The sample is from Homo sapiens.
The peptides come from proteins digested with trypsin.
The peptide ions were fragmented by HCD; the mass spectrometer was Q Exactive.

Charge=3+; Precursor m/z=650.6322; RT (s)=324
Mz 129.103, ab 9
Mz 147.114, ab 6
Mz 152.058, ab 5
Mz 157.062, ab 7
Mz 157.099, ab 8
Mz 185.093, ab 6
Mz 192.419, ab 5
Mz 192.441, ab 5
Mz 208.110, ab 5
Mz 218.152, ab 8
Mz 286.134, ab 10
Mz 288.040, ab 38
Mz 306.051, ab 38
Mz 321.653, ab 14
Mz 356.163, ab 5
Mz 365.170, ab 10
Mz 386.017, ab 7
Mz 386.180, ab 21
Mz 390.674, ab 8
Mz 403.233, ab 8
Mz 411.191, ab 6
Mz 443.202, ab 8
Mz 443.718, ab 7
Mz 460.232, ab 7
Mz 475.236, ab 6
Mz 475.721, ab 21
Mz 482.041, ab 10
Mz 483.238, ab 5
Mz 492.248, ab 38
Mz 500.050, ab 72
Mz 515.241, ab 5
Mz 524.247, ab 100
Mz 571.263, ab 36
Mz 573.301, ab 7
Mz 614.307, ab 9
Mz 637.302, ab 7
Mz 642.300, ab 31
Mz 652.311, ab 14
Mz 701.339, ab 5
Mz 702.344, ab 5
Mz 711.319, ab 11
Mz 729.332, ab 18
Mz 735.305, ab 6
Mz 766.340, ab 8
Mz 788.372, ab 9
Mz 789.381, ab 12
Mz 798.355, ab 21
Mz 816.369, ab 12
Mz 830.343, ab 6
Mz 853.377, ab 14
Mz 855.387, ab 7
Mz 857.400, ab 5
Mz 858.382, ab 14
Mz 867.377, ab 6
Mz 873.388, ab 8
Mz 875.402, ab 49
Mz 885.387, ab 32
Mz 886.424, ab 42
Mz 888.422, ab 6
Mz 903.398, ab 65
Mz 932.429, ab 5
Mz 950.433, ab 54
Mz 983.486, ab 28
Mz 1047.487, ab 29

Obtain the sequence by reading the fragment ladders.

The precursor, m/z 650.6322 with charge state 3+, has neutral mass 1948.875 Da.

y series, C-terminal end first, starting from the mass of water plus a proton (19.018):
y1 147.114: +128.096 = K
y2 218.152: +71.038 = A
y4 403.233: +185.081 = a mass that would fit A + N, or G + Q
y6 637.302: +234.069 = a mass that would fit C + M, or M(+15.99) + S
y7 766.340: +129.038 = E
y8 853.377: +87.037 = S
y9 950.433: +97.056 = P
y10 1047.487: +97.054 = P
Beyond the last y ion, up to the whole peptide (MH+): 902.40 = residues not identified by this step

Reading the b ions from the N-terminus, with a proton (1.007) as the start:
b? 386.180: +385.173 = residues not identified by this step
b? 443.202: +57.022 = G
b? 571.263: +128.061 = Q
b? 642.300: +71.037 = A
b? 729.332: +87.032 = S
b? 816.369: +87.037 = S
b? 903.398: +87.029 = S

Partial sequence: [385.173]GQASSSPPSE[234.069][185.081]AK.

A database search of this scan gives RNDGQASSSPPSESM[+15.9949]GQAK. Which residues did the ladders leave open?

385.173 = RND (calculated 385.171)
234.069 = SM[+15.9949] (calculated 234.067)
185.081 = GQ (calculated 185.080)
Peptide mass: 1948.854 Da (calculated).

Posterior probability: 99%
Peak annotations:
129.103 → y1-H2O+
147.114 → y1+
157.099 → internal SP-CO
185.093 → internal SP
218.152 → y2+
286.134 → b5++
321.653 → b6++
356.163 → b7-H2O++
365.170 → b7++
386.180 → b3+
403.233 → y4+
411.191 → internal PPSE
443.202 → b4+
443.718 → y9-CH4SO++
475.721 → y9++
492.248 → y10-CH4SO++
515.241 → y10-H2O++
524.247 → y10++
571.263 → b5+
573.301 → y6-CH4SO+
614.307 → a6+
637.302 → y6+
642.300 → b6+
701.339 → a7+
702.344 → y7-CH4SO+
711.319 → b7-H2O+
729.332 → b7+
766.340 → y7+
788.372 → a8+
789.381 → y8-CH4SO+
798.355 → b8-H2O+
816.369 → b8+
853.377 → y8+
875.402 → a9+
885.387 → b9-H2O+
903.398 → b9+
932.429 → y9-H2O+
950.433 → y9+
983.486 → y10-CH4SO+
1047.487 → y10+